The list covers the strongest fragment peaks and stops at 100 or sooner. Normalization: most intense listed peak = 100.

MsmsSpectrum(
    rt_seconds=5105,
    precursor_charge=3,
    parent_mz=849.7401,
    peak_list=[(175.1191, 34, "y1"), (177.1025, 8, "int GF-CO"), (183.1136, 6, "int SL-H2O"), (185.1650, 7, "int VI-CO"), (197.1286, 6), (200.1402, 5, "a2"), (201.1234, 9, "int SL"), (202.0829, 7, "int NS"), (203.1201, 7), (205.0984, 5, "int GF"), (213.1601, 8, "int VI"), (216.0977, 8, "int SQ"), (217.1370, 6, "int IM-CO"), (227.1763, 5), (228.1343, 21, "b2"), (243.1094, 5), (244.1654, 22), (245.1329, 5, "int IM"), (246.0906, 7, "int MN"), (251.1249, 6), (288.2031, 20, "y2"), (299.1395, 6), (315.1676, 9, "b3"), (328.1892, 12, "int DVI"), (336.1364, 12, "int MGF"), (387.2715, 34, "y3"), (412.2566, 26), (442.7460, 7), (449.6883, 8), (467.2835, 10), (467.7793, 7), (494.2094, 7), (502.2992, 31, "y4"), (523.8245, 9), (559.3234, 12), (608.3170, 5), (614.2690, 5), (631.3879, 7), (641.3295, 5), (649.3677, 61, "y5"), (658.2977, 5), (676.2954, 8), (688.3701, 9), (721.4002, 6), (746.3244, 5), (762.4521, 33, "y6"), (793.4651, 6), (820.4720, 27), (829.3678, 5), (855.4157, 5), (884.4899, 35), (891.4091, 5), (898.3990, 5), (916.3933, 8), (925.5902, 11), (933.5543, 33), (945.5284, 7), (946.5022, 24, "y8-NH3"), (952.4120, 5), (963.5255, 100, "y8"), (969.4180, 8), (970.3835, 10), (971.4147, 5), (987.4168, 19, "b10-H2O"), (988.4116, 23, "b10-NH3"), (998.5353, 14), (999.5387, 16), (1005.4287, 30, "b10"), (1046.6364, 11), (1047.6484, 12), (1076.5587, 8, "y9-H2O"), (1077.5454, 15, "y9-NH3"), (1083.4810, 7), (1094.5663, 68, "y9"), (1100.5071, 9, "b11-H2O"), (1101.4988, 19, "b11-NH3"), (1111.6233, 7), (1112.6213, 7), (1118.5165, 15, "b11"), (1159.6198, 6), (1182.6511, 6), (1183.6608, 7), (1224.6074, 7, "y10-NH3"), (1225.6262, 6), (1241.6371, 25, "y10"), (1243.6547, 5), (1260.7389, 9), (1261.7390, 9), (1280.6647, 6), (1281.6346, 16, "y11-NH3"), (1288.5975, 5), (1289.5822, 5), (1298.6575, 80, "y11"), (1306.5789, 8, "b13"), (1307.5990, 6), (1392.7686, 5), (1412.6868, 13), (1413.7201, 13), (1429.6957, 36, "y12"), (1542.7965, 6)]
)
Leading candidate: INSQGMDTSAIMGFMNSLFDVIR
Match probability: 0.99
Mods: none | Chemical formula: C109H175N29O35S3 | Theoretical neutral mass: 2546.1968 Da | Error: +0.7 ppm | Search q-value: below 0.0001

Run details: The sample was sourced from Maribacter sp. MAR_2009_72. Conditions of this sample: strain: MAR_2009_72 (DSM 29384); material: cells; medium: HaHa_100V with 0.3 g/L casamino acids; treatment: galactose; dose: 2 g/L; time: harvest at OD600 0.25. Cleaved with trypsin. How were the spectra acquired? On Q Exactive HF, using HCD.